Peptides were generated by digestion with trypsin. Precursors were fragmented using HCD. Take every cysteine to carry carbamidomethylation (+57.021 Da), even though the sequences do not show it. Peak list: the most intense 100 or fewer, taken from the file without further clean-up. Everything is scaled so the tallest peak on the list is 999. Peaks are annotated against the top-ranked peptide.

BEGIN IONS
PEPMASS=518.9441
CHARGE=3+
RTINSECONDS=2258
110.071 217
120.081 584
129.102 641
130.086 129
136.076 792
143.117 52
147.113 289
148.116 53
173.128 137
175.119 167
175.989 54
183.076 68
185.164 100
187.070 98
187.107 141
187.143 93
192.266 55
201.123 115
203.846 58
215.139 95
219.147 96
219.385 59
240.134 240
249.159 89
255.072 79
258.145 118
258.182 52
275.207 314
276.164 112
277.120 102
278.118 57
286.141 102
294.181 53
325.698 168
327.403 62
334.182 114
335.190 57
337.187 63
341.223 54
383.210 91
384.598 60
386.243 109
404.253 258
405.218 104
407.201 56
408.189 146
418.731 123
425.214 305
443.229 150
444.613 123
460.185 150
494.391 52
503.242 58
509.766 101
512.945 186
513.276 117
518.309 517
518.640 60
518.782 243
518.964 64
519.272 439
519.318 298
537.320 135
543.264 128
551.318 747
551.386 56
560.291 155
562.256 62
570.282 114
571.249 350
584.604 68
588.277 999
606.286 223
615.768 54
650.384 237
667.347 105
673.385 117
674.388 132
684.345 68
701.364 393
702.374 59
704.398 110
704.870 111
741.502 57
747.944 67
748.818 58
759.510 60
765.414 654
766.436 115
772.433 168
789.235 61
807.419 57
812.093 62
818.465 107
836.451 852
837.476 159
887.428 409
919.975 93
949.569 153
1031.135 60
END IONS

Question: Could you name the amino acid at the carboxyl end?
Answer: K (lysine).

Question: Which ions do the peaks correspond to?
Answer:
y1 +K	147.113
y2 +K	275.207
y3 +E	404.253
y4 +F	551.318
y4(2+)	276.164
y5 +V	650.384
y5(2+)	325.698
y6 +D	765.414
y6(2+)	383.210
y7 +A	836.451
y7(2+)	418.731
b4	443.229
b5 +Y	606.286
b12(2+)	704.870
y1-18	129.102
y1-17	130.086
y2-17	258.182
y3-18	386.243
y12-17(2+)	684.345
b4-18	425.214
b5-18	588.277
b6-18	701.364
b8-18	887.428
a1	143.117
precursor-18(3+)	512.945
int(AD)	187.070
int(EK-18)	240.134
int(EK)	258.145
int(FE)	277.120
int(ADV)	286.141
imm. F	120.081
imm. Y	136.076
y1 isotope	148.116
precursor-18(3+) isotope	513.276

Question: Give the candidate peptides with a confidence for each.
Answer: [Acetyl]-KGTNYLADVFEKK
Assignment confidence: 99%

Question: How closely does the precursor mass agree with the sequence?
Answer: The calculated value is m/z 518.9436, and the resulting error is +1.0 ppm.

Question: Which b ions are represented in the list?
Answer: b4, b5 and b12.

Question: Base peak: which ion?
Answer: mz=588.277; ion=b5-18; description=the first 5 residues (KGTNY), charge 1+ after loss of water